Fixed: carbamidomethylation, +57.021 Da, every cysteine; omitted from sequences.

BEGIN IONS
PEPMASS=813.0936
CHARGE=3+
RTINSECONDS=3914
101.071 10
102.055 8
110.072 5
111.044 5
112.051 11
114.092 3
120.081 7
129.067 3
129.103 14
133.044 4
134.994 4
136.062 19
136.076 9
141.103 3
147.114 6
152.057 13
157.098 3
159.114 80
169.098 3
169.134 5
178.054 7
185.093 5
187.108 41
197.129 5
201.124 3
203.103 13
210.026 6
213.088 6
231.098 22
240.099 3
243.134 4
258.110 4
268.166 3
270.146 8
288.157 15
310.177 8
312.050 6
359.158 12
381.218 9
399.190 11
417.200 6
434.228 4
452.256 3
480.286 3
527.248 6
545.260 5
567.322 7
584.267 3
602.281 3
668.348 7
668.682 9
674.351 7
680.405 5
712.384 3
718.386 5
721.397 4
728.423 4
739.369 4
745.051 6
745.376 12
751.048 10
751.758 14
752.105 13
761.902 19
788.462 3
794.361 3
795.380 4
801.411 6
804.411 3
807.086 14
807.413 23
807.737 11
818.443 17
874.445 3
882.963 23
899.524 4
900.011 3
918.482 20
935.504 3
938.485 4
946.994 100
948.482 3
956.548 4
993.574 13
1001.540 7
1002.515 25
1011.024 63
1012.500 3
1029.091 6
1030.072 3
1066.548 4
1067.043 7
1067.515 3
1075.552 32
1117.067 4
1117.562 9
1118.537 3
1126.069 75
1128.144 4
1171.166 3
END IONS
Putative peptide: SVTEQGAELSNEERNLLSVAYK - firm
PTMs: none; Precursor error: +18.7 ppm; Explained intensity: 73%; Protein's organism: Homo sapiens; Observed mass: 2436.259 Da; Residues whose order the peaks leave open: S1-V2, N11-L16
Annotated peaks:
101.071: imm(Q)
102.055: imm(E)
129.067: int(GA)
129.103: y1-H2O
136.076: imm(Y)
147.114: y1
159.114: a2
169.098: b2-H2O
187.108: b2
201.124: int(VT)
203.103: int(TE-CO)
213.088: int(TE-H2O)
231.098: int(TE)
240.099: int(EQ-H2O)
243.134: int(EL)
258.110: int(EQ)
270.146: b3-H2O
288.157: b3
310.177: y2
359.158: int(TEQ)
381.218: y3
399.190: b4-H2O
417.200: b4
480.286: y4
527.248: b5-H2O
545.260: b5
567.322: y5
584.267: b6-H2O
602.281: b6
680.405: y6
718.386: y12^2+
751.048: y20^3+
761.902: y13^2+
807.086: prec-H2O^3+
807.413: prec-NH3^3+
818.443: y14^2+
874.445: y15-NH3^2+
882.963: y15^2+
918.482: y16^2+
938.485: y17-NH3^2+
946.994: y17^2+
1002.515: y18-NH3^2+
1011.024: y18^2+
1066.548: y19-H2O^2+
1067.043: y19-H2O^2+ isotope
1075.552: y19^2+
1117.067: y20-H2O^2+
1117.562: y20-NH3^2+
1126.069: y20^2+

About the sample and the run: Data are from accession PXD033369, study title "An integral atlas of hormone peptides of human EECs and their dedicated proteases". Sample source (organism): Homo sapiens. Human ileum-derived organoids with doxycycline-inducible NEUROG3 were differentiated into enteroendocrine cells to study prohormone processing. CRISPR-Cas9 knockouts of hormone-processing proteases (PCSK1, PCSK2, PCSK1/PCSK2, CPE, CPB1 and others) were compared with parental and wild-type sibling clones by peptidomics of intracellular lysates and stimulated secretomes, in technical triplicates. The sample: genotype: PCSK1 knockout. Digestion: trypsin. The mass spectrometer was Orbitrap Exploris 480.